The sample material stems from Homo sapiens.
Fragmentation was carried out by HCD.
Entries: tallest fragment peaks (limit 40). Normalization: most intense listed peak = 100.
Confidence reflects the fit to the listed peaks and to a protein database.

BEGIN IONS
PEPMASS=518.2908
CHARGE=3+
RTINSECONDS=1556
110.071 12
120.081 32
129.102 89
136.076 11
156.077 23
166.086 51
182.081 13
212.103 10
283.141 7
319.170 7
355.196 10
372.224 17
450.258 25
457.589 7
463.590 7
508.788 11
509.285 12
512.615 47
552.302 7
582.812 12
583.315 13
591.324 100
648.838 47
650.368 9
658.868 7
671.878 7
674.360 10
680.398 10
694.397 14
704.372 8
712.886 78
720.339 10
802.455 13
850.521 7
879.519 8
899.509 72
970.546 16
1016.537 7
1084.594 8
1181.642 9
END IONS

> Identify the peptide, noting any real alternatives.
* KKDPNAPKRPPSAF, very strong, 99%

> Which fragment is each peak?
immonium F = 120.08; b2(2+) = 129.10; y1 = 166.09; int. PN = 212.10; int. PNA = 283.14; b6-NH3(2+) = 319.17; b3-NH3 = 355.20; b3 = 372.22; y8(2+) = 450.26; prec-NH3(3+) = 512.62; y11-NH3(2+) = 582.81; b5 = 583.32; y11(2+) = 591.32; y12(2+) = 648.84; b12-NH3(2+) = 650.37; b12(2+) = 658.87; y6 = 674.36; b13(2+) = 694.40; y13-NH3(2+) = 704.37; y13(2+) = 712.89; y7 = 802.46; y8 = 899.51; y9 = 970.55; y10 = 1084.59; y11 = 1181.64

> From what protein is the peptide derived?
High mobility group protein B2 (HMGB2, P26583), residues 89 to 102.

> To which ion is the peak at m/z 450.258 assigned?
Peak at m/z 450.258, assigned y8(2+): the last 8 residues (PKRPPSAF), charge 2+.

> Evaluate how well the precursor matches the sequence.
The error is -1.0 ppm relative to the theoretical m/z of 518.2913.

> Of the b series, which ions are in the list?
b2, b3, b5, b12 and b13.